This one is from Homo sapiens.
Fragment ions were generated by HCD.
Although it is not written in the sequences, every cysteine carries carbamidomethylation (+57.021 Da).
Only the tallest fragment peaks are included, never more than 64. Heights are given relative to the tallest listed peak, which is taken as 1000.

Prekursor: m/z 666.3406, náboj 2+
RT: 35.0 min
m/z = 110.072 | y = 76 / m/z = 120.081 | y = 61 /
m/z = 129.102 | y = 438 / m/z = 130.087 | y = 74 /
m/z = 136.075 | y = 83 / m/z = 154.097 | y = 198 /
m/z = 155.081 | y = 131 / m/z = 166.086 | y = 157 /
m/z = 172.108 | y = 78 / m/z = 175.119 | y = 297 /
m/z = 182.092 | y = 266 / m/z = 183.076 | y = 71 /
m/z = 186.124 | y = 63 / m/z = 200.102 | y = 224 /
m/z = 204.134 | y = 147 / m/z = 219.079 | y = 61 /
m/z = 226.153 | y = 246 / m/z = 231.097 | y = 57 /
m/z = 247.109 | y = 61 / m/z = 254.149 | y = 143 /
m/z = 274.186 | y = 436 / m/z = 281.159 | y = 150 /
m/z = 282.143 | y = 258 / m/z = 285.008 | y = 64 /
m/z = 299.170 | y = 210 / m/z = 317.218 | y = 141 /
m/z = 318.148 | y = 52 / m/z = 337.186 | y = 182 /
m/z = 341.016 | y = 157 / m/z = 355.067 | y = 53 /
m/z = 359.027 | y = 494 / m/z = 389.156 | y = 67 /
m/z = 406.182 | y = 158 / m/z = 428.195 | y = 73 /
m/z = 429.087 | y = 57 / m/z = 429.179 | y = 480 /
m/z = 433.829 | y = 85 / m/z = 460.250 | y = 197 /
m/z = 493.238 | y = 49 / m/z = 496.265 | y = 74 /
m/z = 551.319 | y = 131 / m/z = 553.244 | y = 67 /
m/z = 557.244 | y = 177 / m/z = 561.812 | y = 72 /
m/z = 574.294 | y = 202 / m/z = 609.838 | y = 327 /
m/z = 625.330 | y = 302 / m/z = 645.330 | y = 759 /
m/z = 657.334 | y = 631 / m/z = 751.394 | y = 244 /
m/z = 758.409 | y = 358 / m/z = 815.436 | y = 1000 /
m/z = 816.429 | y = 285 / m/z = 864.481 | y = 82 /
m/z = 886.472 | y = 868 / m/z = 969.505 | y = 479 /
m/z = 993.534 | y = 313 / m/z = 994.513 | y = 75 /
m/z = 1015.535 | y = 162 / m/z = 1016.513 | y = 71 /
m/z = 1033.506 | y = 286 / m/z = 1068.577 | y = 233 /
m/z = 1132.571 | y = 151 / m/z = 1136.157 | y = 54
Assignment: QAVM(+15.99)AGLANGEVR
Confidence: 99%
Next best: -
Modifications: oxidation on M4; Chemical formula: C54H94N18O19S; Calculated mass: 1330.6663 Da; Bonds covered: 10 of 12; Taxon: Homo sapiens; Order not shown by the fragments: Q1-A2, G10-E11
Annotation: 815.436: y8 | 886.472: y9 | 645.330: y6 | 657.334: prec-H2O(2+) | 429.179: b4-NH3 | 969.505: y10-CH4SO | 274.186: y2 | 758.409: y7 | 175.119: y1 | 1033.506: y10 | 182.092: b2-H2O | 282.143: b3-NH3 | 1068.577: y11-CH4SO | 200.102: b2 | 299.170: b3 | 574.294: y5 | 460.250: y4 | 1132.571: y11 | 281.159: b3-H2O | 172.108: a2 | 428.195: b4-H2O | 183.076: b2-NH3 | 247.109: internal-VM(+15.99) | 219.079: internal-M(+15.99)A | 318.148: internal-AVM(+15.99)